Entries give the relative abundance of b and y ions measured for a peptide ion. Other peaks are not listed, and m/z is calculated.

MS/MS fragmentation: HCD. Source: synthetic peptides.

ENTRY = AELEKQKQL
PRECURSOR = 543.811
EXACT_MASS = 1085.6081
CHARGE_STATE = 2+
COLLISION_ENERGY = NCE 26
m/z	Intensität	Zuordnung
478.264	1000	b(8)²⁺
443.771	950	y(7)²⁺
201.087	720	b(2)
827.462	660	b(7)
886.536	500	y(7)
773.452	410	y(6)
644.409	330	y(5)
260.160	270	y(2)
699.367	250	b(6)
508.293	230	y(8)²⁺
314.171	220	b(3)
443.214	190	b(4)
388.255	120	y(3)
516.314	110	y(4)
571.309	80	b(5)
387.229	60	y(6)²⁺
414.235	40	b(7)²⁺
132.102	30	y(1)
322.708	20	y(5)²⁺
955.521	20	b(8)
//

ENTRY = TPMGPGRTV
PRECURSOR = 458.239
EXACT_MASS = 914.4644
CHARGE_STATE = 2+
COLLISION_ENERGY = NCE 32
m/z	Intensität	Zuordnung
586.331	1000	y(6)
717.371	710	y(7)
529.309	320	y(5)
407.716	310	y(8)²⁺
199.108	150	b(2)
814.424	100	y(8)
265.158	60	y(5)²⁺
387.170	40	b(4)
330.148	30	b(3)
432.257	30	y(4)
293.669	20	y(6)²⁺
359.189	20	y(7)²⁺
118.086	10	y(1)
349.176	10	b(7)²⁺
399.700	10	b(8)²⁺
//

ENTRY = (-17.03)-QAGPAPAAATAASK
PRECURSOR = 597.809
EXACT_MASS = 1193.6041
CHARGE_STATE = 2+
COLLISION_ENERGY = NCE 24
m/z	Intensität	Zuordnung
787.431	1000	y(9)
408.188	310	b(5)
337.151	280	b(4)
394.219	220	y(9)²⁺
619.341	90	y(7)
506.775	70	y(12)²⁺
548.304	60	y(6)
478.264	50	y(11)²⁺
576.278	40	b(7)
690.378	40	y(8)
234.145	30	y(2)
505.241	30	b(6)
305.182	20	y(3)
376.219	20	y(4)
477.267	20	y(5)
647.315	20	b(8)
858.468	20	y(10)
147.113	10	y(1)
//

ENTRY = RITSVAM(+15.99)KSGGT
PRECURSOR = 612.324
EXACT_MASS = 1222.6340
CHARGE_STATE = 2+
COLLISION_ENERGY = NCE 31
m/z	Intensität	Zuordnung
495.774	1000	b(9)²⁺
775.413	889	b(7)
628.378	815	b(6)
557.341	568	b(5)
524.284	457	b(10)²⁺
903.508	395	b(8)
449.235	370	y(5)
552.795	358	b(11)²⁺
667.308	198	y(7)
371.240	161	b(3)
452.258	148	b(8)²⁺
321.140	136	y(4)
388.210	111	b(7)²⁺
177.087	99	y(2)
596.271	99	y(6)
120.066	74	y(1)
//

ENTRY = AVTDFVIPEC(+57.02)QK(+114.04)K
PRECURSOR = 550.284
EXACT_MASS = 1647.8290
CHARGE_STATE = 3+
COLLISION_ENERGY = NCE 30
m/z	Intensität	Zuordnung
903.435	1000	y(6)
452.221	730	y(6)²⁺
171.113	270	b(2)
677.340	170	y(4)
534.256	130	b(5)
1016.519	130	y(7)
508.763	120	y(7)²⁺
633.324	100	b(6)
389.251	90	y(2)
789.403	80	y(12)²⁺
147.113	70	y(1)
806.383	70	y(5)
272.160	40	b(3)
387.187	40	b(4)
558.298	30	y(8)²⁺
339.174	10	y(4)²⁺
1115.588	10	y(8)
//

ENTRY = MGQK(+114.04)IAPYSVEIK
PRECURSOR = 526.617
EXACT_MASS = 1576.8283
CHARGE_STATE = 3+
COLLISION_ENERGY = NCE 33
m/z	Intensität	Zuordnung
835.456	1000	y(7)
418.232	630	y(7)²⁺
575.340	450	y(5)
738.403	360	y(6)
559.266	300	b(4)
672.350	230	b(5)
260.197	210	y(2)
743.387	180	b(6)
317.128	140	b(3)
906.493	140	y(8)
389.239	110	y(3)
147.113	100	y(1)
488.308	100	y(4)
189.069	60	b(2)
502.255	50	b(8)²⁺
280.136	40	b(4)²⁺
453.750	40	y(8)²⁺
336.679	30	b(5)²⁺
372.197	20	b(6)²⁺
420.723	20	b(7)²⁺
1019.577	20	y(9)
//

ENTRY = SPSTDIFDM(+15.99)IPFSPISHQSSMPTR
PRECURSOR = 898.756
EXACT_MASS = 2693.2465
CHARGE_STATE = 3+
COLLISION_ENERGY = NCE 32
m/z	Intensität	Zuordnung
786.385	1000	y(14)²⁺
1240.610	551	y(11)
1571.763	541	y(14)
488.199	398	b(5)
620.809	357	y(11)²⁺
1030.474	337	y(9)
185.092	316	b(2)
664.325	306	y(12)²⁺
678.324	275	y(6)
806.383	275	y(7)
373.219	214	y(3)
1327.642	204	y(12)
943.441	184	y(8)
175.119	163	y(1)
601.283	153	b(6)
842.927	153	y(15)²⁺
1047.493	143	y(18)²⁺
272.124	133	b(3)
1123.498	112	b(10)
472.224	102	y(8)²⁺
515.740	102	y(9)²⁺
973.959	102	y(17)²⁺
591.292	92	y(5)
1010.414	92	b(9)
1474.711	92	y(13)
504.260	82	y(4)
748.351	82	b(7)
737.859	71	y(13)²⁺
1143.557	71	y(10)
1161.548	71	y(20)²⁺
373.172	51	b(4)
863.378	51	b(8)
//